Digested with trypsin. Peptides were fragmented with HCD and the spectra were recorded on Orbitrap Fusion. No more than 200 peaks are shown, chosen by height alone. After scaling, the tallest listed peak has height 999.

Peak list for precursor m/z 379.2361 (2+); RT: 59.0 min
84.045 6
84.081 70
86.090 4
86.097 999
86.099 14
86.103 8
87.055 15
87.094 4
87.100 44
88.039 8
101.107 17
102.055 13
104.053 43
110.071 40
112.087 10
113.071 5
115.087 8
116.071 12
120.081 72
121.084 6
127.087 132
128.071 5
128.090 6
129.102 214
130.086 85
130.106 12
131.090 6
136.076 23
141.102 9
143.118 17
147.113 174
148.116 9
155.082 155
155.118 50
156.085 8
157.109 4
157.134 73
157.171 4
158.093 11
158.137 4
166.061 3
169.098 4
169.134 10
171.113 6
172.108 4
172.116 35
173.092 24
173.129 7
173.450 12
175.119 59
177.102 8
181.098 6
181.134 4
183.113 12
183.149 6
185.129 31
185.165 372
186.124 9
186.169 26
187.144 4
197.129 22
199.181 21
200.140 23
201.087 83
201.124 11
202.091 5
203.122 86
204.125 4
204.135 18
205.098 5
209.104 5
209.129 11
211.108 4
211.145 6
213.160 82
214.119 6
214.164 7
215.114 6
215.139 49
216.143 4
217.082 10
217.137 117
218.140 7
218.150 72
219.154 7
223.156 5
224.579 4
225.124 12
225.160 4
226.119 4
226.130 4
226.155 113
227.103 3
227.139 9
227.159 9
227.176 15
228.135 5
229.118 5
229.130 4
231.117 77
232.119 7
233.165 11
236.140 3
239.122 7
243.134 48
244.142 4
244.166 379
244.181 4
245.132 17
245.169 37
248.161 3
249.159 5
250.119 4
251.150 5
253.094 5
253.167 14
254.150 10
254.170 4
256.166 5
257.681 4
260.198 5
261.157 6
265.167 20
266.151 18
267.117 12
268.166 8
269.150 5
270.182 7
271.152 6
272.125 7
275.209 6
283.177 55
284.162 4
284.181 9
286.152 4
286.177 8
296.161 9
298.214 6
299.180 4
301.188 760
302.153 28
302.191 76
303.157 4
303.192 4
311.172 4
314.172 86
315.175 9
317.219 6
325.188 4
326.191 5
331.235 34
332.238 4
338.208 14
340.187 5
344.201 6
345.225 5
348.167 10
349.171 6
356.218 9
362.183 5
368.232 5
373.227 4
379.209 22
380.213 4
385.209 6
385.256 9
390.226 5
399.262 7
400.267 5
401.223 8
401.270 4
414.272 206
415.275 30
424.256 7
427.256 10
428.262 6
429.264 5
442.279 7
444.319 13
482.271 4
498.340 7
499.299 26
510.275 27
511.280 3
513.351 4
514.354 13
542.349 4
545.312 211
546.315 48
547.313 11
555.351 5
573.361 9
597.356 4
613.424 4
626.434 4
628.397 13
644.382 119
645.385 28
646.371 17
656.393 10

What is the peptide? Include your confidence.
IVMIGPK (0.99)

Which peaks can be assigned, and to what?
K-NH3 immonium at 84.081, L/I immonium at 86.097, K immonium at 101.107, M immonium at 104.053, GP-CO internal at 127.087, GP-CO internal 13C at 128.090, y1-H2O at 129.102, y1-NH3 at 130.086, y1-H2O 13C at 130.106, y1-NH3 13C at 131.090, IG-CO internal at 143.118, y1 at 147.113, y1 13C at 148.116, GP internal at 155.082, GP internal 13C at 156.085, IG internal at 171.113, a2 at 185.165, a2 13C at 186.169, VM-CO internal at 203.122, VM-CO internal 13C at 204.125, b2 at 213.160, b2 13C at 214.164, MI-CO internal at 217.137, MI-CO internal 13C at 218.140, y2-H2O at 226.155, y2-NH3 at 227.139, y2-H2O 13C at 227.159, VM internal at 231.117, VM internal 13C at 232.119, y2 at 244.166, MI internal at 245.132, y2 13C at 245.169, IGP internal at 268.166, y3-H2O at 283.177, y3-NH3 at 284.162, y3-H2O 13C at 284.181, y3 at 301.188, MIG internal at 302.153, y3 13C at 302.191, MIG internal 13C at 303.157, y3 13C2 at 303.192, b3-H2O at 326.191, b3 at 344.201, VMIG internal at 401.223, y4 at 414.272, y4 13C at 415.275, y5 at 545.312, y5 13C at 546.315, y5 13C2 at 547.313, y6 at 644.382, y6 13C at 645.385